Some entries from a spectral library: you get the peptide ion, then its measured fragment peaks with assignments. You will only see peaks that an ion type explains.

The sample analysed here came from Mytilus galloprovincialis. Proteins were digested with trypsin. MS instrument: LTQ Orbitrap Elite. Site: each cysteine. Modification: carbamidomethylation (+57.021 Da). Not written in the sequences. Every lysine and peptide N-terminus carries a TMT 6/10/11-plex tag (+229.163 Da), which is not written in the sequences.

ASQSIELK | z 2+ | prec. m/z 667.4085
mz=230.170 int=100.0 "whole tag"
mz=273.212 int=9.8 "a1"
mz=301.207 int=15.0 "b1"
mz=360.242 int=3.5 "a2"
mz=376.276 int=30.3 "y1"
mz=388.240 int=9.0 "b2"
mz=488.302 int=7.6 "a3"
mz=489.359 int=14.8 "y2"
mz=516.298 int=11.3 "b3"
mz=575.333 int=7.6 "a4"
mz=585.318 int=6.1 "b4-H2O"
mz=603.329 int=31.4 "b4"
mz=618.402 int=20.9 "y3"
mz=688.419 int=13.5 "a5"
mz=698.401 int=3.3 "b5-H2O"
mz=716.414 int=13.3 "b5"
mz=731.484 int=8.1 "y4"
mz=817.456 int=7.3 "a6"
mz=818.523 int=14.3 "y5"
mz=845.457 int=43.5 "b6"
mz=930.544 int=4.5 "a7"
mz=946.573 int=3.8 "y6"
mz=958.536 int=13.4 "b7"
mz=1033.602 int=12.5 "y7"
mz=1333.805 int=29.5 "prec"
Conf.: 99%

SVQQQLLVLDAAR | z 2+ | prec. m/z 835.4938
mz=101.071 int=14.9 "Q immonium"
mz=158.093 int=10.2 "y1-NH3"
mz=175.119 int=63.9 "y1"
mz=229.129 int=16.1 "y2-NH3"
mz=230.170 int=81.3 "whole tag"
mz=246.157 int=7.2 "y2"
mz=289.207 int=24.6 "a1"
mz=317.192 int=100.0 "y3"
mz=328.186 int=9.5 "internal VLD"
mz=355.234 int=6.6 "internal QLL"
mz=388.276 int=22.0 "a2"
mz=415.195 int=6.9 "y4-NH3"
mz=416.270 int=31.8 "b2"
mz=432.222 int=13.9 "y4"
mz=544.329 int=35.9 "b3"
mz=545.304 int=9.2 "y5"
mz=644.374 int=16.8 "y6"
mz=672.387 int=47.5 "b4"
mz=757.458 int=29.4 "y7"
mz=772.451 int=12.7 "a5"
mz=800.446 int=93.2 "b5"
mz=870.542 int=28.2 "y8"
mz=885.536 int=11.8 "a6"
mz=913.528 int=62.1 "b6"
mz=998.604 int=31.3 "y9"
mz=1026.617 int=50.7 "b7"
mz=1109.632 int=8.8 "y10-NH3"
mz=1125.677 int=14.2 "b8"
mz=1126.666 int=31.7 "y10"
mz=1237.689 int=22.0 "y11-NH3"
mz=1254.717 int=55.8 "y11"
mz=1353.793 int=35.5 "b10"
Conf.: 99%